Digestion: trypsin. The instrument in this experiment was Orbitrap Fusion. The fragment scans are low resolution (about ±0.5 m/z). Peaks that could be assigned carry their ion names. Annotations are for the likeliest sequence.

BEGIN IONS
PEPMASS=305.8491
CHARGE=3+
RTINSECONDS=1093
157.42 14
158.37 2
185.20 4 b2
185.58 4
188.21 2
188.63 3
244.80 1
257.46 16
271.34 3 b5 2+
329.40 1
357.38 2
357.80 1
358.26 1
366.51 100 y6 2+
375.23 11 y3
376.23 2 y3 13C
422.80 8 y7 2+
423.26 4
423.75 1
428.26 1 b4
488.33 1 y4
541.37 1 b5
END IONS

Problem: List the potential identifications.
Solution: AIDKLPMK
Chance of being right: 0.99
Other contenders: nothing close

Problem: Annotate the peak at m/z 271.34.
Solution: The annotation at m/z 271.34 is b5 2+, which stands for the first 5 residues (AIDKL), charge 2+.